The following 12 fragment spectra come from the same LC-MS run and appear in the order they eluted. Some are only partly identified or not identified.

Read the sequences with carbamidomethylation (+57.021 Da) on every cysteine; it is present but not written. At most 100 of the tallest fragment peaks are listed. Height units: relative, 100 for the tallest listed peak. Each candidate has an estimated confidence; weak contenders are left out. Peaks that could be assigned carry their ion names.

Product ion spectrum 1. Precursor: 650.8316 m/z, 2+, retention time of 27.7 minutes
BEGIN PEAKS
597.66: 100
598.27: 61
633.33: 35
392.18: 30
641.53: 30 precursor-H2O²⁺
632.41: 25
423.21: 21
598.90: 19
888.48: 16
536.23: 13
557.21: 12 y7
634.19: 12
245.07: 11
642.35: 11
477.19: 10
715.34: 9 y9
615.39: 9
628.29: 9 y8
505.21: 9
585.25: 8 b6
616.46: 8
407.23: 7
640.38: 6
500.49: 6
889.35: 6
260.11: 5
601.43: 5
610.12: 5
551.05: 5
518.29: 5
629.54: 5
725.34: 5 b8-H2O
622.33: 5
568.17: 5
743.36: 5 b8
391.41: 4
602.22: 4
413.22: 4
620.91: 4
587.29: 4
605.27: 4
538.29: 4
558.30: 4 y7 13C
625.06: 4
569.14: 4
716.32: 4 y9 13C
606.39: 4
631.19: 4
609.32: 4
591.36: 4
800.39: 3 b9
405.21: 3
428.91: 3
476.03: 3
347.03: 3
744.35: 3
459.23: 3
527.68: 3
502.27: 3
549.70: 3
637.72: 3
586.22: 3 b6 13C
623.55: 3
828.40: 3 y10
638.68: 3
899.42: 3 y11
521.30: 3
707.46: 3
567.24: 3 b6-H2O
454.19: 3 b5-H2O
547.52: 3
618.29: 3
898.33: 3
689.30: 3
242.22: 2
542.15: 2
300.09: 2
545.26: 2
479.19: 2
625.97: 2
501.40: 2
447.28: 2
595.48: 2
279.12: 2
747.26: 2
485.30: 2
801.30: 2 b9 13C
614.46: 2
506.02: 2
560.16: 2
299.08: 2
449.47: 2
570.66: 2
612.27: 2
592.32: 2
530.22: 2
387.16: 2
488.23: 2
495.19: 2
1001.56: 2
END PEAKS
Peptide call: EEAAALSAGPGAGAK via the M+1 peak (good)

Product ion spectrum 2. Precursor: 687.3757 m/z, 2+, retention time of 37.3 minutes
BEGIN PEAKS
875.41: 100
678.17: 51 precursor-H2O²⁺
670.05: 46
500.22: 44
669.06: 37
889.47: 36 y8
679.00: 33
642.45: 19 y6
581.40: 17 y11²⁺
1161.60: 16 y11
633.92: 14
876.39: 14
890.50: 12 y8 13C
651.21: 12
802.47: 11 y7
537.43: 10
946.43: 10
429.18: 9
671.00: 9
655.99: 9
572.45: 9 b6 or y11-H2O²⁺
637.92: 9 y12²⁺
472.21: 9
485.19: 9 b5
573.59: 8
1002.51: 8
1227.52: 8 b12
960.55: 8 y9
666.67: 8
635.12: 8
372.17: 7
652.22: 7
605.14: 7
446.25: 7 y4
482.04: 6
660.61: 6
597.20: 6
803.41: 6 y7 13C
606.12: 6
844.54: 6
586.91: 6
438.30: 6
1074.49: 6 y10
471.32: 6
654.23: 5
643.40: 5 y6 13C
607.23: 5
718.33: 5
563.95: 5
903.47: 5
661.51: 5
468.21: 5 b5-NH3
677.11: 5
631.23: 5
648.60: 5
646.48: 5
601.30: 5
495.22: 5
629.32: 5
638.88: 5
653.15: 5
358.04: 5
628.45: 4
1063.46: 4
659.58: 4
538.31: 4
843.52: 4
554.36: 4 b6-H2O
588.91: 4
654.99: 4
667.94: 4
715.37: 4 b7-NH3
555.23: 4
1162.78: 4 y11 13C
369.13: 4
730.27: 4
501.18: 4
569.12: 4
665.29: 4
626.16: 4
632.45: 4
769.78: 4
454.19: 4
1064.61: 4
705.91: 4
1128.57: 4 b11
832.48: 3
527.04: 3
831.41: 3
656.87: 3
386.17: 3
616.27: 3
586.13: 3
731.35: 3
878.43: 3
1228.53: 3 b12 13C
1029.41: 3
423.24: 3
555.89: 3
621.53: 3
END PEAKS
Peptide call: VLSNASCPVTVVK (firm)

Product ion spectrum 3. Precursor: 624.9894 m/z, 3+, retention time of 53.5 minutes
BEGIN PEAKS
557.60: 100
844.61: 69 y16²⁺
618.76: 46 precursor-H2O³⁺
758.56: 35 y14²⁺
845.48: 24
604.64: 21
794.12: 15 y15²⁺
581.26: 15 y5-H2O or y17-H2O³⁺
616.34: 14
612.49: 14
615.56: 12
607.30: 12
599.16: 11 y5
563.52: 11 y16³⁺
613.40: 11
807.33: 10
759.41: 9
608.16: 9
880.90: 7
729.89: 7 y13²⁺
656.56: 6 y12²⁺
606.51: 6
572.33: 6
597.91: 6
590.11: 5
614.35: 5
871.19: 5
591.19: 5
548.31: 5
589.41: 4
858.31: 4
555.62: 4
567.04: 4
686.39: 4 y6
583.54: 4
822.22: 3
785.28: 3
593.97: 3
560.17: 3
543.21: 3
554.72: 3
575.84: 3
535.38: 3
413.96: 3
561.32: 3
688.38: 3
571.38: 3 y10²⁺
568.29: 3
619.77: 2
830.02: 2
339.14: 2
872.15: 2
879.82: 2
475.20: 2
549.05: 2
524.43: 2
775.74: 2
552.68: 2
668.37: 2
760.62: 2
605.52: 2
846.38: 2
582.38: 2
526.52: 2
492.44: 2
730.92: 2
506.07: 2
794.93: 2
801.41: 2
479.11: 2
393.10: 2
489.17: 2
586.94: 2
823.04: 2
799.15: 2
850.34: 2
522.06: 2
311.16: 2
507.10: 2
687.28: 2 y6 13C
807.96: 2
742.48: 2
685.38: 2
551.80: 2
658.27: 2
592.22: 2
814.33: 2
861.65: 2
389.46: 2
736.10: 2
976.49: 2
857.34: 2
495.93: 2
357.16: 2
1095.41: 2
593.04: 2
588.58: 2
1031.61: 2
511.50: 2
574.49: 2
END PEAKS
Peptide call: LATAGFAVENIVSEHGEK via the M+1 peak (firm)

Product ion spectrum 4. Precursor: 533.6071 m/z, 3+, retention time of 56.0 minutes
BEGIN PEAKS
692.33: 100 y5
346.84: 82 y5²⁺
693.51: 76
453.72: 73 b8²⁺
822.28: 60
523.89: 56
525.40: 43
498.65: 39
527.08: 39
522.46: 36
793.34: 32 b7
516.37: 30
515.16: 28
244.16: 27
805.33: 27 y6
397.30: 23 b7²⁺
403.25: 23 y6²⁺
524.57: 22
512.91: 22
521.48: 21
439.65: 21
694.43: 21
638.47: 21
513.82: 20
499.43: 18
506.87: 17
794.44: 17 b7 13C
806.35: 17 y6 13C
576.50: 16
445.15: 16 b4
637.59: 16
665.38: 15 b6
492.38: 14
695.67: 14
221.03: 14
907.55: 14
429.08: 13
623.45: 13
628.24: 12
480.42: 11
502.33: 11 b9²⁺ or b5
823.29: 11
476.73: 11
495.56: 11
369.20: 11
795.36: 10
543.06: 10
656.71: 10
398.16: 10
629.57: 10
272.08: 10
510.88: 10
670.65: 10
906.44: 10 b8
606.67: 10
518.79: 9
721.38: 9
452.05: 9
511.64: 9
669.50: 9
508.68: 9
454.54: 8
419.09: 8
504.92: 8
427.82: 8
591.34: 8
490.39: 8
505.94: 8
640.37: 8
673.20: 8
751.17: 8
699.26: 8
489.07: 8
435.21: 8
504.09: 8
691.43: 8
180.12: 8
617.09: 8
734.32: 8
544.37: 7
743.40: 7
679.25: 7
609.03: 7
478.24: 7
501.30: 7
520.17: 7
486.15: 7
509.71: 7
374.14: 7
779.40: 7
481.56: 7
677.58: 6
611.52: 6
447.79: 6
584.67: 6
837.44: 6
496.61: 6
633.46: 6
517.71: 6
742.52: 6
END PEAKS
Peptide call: IVMTGYQLPEQYR via the M+1 peak (firm)

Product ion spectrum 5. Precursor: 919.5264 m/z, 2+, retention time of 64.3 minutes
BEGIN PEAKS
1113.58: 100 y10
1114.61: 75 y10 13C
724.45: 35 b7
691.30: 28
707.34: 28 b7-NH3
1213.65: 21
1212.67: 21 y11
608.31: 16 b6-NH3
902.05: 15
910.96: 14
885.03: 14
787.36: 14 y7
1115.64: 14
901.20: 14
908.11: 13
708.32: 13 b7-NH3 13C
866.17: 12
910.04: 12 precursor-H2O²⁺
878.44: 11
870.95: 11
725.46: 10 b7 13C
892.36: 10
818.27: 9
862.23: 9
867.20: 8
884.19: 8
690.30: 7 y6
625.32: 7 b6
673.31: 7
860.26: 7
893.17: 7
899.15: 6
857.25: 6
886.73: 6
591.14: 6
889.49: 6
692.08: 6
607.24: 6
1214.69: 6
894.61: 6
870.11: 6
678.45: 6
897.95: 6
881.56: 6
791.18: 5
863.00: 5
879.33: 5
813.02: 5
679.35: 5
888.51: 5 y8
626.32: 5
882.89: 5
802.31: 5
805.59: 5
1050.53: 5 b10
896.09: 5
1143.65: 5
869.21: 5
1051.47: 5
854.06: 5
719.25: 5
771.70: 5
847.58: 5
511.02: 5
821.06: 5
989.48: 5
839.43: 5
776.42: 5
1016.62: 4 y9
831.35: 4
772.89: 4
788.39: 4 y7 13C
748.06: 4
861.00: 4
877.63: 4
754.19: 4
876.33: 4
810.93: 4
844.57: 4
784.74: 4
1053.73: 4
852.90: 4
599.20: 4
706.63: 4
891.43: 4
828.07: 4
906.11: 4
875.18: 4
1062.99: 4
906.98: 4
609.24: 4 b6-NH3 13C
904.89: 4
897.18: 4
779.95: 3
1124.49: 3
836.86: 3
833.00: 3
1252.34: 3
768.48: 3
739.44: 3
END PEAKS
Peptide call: LAVNNIVPQTPSEITLK via the M+1 peak (fair)

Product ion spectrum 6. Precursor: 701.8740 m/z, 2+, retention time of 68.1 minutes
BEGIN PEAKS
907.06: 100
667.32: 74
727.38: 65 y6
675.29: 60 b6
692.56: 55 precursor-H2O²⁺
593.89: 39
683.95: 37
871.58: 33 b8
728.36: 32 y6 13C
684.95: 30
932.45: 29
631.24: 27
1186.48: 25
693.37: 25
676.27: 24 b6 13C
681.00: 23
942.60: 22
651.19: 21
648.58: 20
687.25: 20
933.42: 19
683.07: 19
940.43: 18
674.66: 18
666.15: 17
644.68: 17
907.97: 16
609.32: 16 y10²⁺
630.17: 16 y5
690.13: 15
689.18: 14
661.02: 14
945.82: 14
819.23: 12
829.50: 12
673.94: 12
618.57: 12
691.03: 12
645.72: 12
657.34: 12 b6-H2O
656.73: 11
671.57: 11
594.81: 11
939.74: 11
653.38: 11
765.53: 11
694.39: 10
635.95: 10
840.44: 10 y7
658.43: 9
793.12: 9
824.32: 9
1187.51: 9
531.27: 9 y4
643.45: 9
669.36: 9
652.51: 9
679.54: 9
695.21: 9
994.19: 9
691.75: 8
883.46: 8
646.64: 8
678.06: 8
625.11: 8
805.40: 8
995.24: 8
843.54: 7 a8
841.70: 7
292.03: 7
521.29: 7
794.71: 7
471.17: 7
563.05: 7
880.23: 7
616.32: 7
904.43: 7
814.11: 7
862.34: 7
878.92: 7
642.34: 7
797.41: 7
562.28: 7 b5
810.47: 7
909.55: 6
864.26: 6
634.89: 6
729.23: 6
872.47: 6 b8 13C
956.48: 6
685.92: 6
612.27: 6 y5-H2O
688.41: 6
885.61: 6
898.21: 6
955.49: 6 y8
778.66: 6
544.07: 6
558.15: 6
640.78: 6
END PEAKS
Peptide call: LAFDDLPVDIQR via the M+1 peak (firm)

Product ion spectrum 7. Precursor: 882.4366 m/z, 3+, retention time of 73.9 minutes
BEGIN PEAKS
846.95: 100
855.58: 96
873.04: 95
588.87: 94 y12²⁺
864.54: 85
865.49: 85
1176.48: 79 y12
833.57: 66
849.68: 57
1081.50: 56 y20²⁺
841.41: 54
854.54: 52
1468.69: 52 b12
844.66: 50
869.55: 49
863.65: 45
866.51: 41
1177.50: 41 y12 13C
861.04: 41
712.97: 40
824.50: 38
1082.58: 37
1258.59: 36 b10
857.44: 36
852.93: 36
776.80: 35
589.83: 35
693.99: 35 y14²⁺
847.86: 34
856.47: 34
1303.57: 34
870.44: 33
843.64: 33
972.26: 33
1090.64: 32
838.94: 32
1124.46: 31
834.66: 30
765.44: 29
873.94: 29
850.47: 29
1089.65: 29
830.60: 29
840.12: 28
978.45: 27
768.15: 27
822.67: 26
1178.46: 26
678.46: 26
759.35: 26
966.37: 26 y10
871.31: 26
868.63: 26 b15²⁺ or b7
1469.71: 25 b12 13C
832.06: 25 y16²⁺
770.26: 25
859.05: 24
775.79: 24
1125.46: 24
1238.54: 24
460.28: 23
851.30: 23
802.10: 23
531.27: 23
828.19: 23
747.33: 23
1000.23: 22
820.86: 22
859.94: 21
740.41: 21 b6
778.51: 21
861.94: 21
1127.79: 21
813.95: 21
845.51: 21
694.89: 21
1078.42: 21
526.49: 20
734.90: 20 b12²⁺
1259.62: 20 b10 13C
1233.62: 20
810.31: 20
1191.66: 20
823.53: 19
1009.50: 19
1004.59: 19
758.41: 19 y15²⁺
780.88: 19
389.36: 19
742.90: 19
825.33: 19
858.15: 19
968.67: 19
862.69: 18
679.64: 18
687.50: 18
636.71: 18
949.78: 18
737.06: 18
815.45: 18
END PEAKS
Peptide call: LQQLPCQNFEPIPLGEGTGVGMMK via the M+1 peak (good)

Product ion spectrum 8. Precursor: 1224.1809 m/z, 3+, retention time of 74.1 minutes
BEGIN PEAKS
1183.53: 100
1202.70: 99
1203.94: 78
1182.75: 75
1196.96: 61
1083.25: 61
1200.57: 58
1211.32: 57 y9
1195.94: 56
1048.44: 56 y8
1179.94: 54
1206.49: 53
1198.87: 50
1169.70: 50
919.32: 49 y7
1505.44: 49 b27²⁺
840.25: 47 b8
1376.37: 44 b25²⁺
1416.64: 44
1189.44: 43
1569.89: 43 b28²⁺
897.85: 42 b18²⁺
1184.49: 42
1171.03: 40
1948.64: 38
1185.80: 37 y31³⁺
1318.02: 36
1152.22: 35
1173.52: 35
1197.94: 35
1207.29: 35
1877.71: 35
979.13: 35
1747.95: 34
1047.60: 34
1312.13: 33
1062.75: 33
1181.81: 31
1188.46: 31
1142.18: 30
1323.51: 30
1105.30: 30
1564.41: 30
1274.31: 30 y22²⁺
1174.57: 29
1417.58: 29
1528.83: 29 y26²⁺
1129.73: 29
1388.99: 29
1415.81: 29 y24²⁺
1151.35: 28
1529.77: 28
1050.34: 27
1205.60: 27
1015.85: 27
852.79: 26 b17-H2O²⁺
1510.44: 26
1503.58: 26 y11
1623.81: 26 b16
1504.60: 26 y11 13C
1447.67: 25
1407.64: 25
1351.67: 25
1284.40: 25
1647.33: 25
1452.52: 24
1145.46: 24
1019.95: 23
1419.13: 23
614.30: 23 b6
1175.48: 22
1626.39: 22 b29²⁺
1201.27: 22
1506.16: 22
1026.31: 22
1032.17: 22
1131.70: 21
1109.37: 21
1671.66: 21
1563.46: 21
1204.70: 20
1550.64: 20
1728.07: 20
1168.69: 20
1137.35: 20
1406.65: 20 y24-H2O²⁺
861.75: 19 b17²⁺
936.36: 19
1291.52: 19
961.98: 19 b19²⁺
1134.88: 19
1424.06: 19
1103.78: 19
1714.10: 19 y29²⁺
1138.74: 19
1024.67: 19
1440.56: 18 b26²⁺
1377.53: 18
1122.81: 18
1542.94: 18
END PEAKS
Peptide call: DAGDRVPEPWAGADGEVAEDEYEYEEEELDER via the M+1 peak (firm)

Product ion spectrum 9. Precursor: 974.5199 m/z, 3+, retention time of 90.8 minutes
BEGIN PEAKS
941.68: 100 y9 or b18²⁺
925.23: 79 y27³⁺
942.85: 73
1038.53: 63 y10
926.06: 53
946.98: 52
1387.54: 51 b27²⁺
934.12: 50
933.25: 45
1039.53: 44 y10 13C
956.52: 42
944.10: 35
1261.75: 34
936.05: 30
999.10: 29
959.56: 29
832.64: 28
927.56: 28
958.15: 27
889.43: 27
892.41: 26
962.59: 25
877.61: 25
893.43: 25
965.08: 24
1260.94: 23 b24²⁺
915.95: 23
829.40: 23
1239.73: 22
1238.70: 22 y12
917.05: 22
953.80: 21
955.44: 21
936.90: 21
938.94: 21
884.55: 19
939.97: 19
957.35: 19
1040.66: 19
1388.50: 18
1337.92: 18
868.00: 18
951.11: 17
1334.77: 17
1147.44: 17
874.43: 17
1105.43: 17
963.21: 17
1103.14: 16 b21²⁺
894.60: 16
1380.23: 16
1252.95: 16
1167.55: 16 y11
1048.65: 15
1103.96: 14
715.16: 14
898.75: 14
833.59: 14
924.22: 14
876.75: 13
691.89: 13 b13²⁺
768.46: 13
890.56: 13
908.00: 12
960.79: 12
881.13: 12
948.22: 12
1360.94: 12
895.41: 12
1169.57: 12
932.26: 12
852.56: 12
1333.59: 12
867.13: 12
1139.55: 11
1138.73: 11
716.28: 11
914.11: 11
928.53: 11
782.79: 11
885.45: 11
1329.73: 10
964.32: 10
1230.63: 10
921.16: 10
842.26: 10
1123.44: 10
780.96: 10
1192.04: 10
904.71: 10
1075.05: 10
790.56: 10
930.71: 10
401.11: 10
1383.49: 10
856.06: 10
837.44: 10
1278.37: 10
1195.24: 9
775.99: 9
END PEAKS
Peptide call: M(ox)VLAASGLEHDELVSIAEPLLSDLPGVK via the M+2 peak (tentative)

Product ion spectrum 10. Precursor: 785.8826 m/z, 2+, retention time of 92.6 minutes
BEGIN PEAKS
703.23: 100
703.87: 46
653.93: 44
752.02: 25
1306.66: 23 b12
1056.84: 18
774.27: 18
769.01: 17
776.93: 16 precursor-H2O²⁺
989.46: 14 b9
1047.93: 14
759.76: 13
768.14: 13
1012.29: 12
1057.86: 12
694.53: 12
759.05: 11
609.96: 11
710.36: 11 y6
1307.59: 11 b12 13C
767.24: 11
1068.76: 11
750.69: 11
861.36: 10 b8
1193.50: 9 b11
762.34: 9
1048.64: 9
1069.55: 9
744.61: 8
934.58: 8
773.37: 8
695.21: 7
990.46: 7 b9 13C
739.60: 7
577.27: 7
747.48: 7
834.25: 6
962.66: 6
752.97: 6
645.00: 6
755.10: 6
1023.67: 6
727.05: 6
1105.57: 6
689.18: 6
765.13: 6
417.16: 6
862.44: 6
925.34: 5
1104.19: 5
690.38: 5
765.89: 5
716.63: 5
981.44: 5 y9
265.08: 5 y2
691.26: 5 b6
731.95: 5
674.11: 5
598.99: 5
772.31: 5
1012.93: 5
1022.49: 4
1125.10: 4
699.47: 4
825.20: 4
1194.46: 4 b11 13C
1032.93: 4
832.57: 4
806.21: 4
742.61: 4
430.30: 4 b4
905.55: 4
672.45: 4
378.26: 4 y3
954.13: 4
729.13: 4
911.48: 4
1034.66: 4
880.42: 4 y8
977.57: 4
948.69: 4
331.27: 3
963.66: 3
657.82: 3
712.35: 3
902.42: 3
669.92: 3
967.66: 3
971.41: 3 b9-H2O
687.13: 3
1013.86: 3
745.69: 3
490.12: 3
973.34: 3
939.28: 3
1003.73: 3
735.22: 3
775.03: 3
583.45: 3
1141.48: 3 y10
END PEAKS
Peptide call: LSDNCTGLQGFLVF (fair)

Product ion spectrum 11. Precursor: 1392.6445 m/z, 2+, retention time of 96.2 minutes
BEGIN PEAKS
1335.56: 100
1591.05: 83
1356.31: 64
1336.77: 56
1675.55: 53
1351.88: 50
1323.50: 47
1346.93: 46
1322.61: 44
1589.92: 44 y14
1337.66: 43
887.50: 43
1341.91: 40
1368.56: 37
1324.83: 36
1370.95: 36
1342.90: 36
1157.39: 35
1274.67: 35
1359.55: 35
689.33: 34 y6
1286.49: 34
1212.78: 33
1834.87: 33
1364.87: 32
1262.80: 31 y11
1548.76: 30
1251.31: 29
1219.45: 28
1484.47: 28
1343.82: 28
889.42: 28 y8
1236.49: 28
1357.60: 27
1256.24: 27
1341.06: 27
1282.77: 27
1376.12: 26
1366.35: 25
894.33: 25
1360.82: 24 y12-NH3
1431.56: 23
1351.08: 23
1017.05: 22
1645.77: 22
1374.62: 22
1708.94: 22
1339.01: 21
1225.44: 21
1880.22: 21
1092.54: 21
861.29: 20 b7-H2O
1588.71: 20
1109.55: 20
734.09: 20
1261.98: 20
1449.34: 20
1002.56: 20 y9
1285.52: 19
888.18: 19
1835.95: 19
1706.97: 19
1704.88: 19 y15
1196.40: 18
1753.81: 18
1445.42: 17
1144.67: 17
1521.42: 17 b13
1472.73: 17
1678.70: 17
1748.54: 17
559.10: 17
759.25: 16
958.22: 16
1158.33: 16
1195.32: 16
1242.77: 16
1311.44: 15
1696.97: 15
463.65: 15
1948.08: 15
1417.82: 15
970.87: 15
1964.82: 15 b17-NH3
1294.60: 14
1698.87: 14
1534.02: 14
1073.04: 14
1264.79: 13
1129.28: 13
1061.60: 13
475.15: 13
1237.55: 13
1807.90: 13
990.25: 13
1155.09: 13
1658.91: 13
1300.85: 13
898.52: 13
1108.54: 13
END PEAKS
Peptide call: EYVEDQDAEDPDDFIISLTTQIAR via the M+1 peak (tentative)

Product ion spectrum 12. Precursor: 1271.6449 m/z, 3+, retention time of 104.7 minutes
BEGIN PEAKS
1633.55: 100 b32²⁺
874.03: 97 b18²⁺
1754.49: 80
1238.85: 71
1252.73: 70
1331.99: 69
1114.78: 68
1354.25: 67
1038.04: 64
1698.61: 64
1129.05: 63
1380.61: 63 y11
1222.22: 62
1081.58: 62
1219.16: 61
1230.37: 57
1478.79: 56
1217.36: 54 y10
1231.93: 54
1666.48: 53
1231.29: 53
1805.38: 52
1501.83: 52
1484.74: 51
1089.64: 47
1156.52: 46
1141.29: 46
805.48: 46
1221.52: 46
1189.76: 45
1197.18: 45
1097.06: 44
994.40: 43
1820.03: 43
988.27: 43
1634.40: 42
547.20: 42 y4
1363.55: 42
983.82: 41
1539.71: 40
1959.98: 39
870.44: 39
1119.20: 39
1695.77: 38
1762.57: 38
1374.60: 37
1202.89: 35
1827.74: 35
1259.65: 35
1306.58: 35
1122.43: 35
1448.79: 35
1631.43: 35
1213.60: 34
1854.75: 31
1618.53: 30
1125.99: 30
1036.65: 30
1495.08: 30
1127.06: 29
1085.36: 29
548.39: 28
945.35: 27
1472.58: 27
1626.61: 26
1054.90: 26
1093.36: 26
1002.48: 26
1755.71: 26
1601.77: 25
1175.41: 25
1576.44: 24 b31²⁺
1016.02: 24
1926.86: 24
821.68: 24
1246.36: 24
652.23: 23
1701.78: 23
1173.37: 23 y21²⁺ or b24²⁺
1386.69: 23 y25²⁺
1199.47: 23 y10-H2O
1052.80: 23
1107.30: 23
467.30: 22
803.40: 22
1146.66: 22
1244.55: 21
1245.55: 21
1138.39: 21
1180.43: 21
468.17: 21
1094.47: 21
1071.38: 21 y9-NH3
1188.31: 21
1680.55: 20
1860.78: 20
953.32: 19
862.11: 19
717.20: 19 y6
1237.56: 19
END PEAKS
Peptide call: VTVADAAALIDAENLAAHLVDISASYENQEGIQLMR via the M+1 peak (speculative); alternatively VTVADAAALIDAENLAAHLVDISASYEN(deam)QEGIQLMR (speculative)

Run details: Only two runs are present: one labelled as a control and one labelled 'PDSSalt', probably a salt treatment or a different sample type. Proteins were digested with trypsin. Fragmentation used: CID. MS2 resolution: low (0.5 m/z tolerance).